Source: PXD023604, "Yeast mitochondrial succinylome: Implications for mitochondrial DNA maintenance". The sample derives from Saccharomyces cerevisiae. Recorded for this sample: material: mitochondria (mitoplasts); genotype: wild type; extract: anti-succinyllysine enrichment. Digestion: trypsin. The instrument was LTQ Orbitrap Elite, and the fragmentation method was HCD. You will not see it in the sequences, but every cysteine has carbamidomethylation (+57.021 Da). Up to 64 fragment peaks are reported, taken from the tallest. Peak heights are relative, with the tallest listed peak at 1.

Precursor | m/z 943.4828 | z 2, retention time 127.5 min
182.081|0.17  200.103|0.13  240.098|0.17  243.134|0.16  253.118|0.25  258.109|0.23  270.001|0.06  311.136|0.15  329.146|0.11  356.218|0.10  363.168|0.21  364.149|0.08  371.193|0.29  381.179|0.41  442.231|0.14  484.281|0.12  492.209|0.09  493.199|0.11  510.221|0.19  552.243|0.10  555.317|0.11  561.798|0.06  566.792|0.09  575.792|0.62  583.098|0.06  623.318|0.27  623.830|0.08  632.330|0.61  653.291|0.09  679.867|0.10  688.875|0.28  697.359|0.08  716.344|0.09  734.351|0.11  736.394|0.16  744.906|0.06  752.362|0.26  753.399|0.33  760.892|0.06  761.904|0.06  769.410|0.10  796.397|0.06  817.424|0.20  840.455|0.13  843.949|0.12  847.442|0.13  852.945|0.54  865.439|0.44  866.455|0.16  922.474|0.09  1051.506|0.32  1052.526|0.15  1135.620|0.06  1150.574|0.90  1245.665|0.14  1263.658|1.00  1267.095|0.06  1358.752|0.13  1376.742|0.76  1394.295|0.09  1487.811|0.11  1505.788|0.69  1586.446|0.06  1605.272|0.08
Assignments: 182.081 y1, 253.118 y2, 381.179 y3, 510.221 y4, 736.394 y6, 552.243 b4, 653.291 b5, 752.362 b6, 865.439 b7, 922.474 b8, 1051.506 b9, 1150.574 b10, 575.792 b10++, 1263.658 b11, 632.330 b11++, 1376.742 b12, 688.875 b12++, 1505.788 b13, 753.399 b13++, 817.424 b14++, 852.945 b15++, 363.168 y3-H2O, 364.149 y3-NH3, 492.209 y4-H2O, 493.199 y4-NH3, 734.351 b6-H2O, 847.442 b7-H2O, 566.792 b10-H2O++, 1245.665 b11-H2O, 679.867 b12-H2O++, 843.949 b15-H2O++, 200.103 internal QA, 240.098 internal EQ-H2O, 243.134 internal LE, 258.109 internal EQ, 311.136 internal EQA-H2O, 329.146 internal EQA, 356.218 internal LLE, 371.193 internal LEQ, 442.231 internal LEQA, 484.281 internal LLEQ
ID: EHGK(succ)TVIGEVLLEQAY
ID confidence: fairly confident
Alternatives: -
Modified residues: succinylation on K4
Calculated monoisotopic mass: 1884.9469 Da
Precursor mass error: +2.2 ppm
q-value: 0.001
Taxon: Saccharomyces cerevisiae
Neutral mass: 1884.951 Da
Termini: one end was not made by the enzyme
Order not fixed by the main ion series: E1-K4